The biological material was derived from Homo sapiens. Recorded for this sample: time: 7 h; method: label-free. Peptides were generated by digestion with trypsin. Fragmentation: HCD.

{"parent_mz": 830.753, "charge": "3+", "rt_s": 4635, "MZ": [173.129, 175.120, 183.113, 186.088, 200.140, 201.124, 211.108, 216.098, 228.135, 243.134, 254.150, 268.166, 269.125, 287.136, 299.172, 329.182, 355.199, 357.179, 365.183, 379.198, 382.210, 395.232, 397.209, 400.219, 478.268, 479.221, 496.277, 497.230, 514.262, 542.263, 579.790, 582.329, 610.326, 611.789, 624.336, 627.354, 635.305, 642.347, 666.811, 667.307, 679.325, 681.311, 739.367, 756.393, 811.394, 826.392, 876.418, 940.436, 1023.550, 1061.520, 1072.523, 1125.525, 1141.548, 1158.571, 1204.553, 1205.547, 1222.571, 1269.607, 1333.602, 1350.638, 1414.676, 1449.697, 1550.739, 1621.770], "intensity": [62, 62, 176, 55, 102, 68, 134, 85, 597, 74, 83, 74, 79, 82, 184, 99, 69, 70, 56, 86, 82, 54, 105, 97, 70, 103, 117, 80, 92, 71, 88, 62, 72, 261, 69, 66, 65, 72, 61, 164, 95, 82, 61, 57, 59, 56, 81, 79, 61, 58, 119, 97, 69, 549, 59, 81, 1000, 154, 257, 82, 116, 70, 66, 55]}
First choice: LNATNIELATVQPGQNFHM(+15.99)FTK - almost certain, 99%
Formula: C110H172N30O34S
Matched intensity: 79%
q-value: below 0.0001
Source protein: Proteasome subunit alpha type-5 (PSMA5, P28066)
Location: 210-231
Organism: Homo sapiens
Measured neutral mass: 2489.237 Da
Stretches of unproven order: L1-N2, G14-Q15, F20-K22
Interpreted peaks: {"internal TV-CO": 173.129, "internal TV-H2O": 183.113, "internal NA": 186.088, "a(2)": 200.140, "internal TV": 201.124, "b(2)-NH3": 211.108, "internal TN": 216.098, "b(2)": 228.135, "internal IE": 243.134, "internal NAT-H2O": 269.125, "internal NAT": 287.136, "b(3)": 299.172, "internal TNI": 329.182, "internal NIE": 357.179, "b(4)-H2O": 382.210, "y(3)": 395.232, "b(4)": 400.219, "y(4)-CH4SO": 478.268, "b(5)-NH3": 497.230, "b(5)": 514.262, "y(4)": 542.263, "y(10)-CH4SO^2": 579.790, "b(6)-NH3": 610.326, "y(10)^2": 611.789, "b(6)": 627.354, "y(11)-H2O^2": 666.811, "y(11)-NH3^2": 667.307, "y(5)": 679.325, "internal PGQNFH": 681.311, "b(7)-NH3": 739.367, "b(7)": 756.393, "y(14)^2": 811.394, "y(6)": 826.392, "y(7)": 940.436, "b(10)-H2O": 1023.550, "y(9)-CH4SO": 1061.520, "y(9)": 1125.525, "y(10)-CH4SO": 1158.571, "y(10)-H2O": 1204.553, "y(10)-NH3": 1205.547, "y(10)": 1222.571, "y(11)-NH3": 1333.602, "y(11)": 1350.638, "y(12)": 1449.697, "y(13)": 1550.739, "y(14)": 1621.770}